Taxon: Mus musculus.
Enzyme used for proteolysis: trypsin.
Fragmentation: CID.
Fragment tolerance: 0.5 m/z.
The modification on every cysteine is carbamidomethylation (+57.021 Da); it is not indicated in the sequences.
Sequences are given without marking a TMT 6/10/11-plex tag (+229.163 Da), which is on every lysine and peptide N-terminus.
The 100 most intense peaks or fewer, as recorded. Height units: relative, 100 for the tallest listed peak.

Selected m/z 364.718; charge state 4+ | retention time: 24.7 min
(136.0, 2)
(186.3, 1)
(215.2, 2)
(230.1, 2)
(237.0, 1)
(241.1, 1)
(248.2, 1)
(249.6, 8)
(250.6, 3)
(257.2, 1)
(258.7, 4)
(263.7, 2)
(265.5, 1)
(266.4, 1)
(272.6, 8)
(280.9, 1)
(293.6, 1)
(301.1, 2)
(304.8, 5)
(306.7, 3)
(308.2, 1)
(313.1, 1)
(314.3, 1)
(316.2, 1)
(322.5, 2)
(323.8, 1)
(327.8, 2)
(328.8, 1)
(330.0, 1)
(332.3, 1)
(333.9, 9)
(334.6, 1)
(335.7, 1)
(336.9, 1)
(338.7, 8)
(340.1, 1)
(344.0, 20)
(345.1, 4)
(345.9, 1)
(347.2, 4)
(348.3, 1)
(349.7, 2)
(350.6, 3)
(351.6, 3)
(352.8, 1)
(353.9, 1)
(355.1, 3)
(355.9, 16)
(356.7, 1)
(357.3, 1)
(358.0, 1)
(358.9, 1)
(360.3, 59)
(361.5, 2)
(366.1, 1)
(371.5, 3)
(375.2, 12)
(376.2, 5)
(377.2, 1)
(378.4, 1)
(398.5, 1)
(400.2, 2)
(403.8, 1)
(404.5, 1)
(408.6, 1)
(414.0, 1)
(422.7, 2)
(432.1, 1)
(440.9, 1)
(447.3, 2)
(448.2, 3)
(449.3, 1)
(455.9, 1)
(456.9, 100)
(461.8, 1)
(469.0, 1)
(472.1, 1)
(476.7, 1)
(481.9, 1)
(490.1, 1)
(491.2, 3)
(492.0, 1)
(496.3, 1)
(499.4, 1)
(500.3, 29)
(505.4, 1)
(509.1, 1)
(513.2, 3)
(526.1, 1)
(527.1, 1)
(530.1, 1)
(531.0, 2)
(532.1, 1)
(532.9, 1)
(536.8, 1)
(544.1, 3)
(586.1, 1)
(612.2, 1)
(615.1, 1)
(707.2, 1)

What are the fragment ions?
513.2 = y2 +HK, 306.7 = y3(2+) +V, 375.2 = y4(2+) +H, 500.3 = y6(2+) +SY, 333.9 = y6(3+), 344.0 = b1 +N, 544.1 = b3 +LS, 272.6 = b3(2+), 422.7 = b5(2+) +YH, 456.9 = y5(2+) or b2, 360.3 = p-H2O(4+)

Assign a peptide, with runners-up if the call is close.
- NLSYHVHK (99%)

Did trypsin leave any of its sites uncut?
There are none.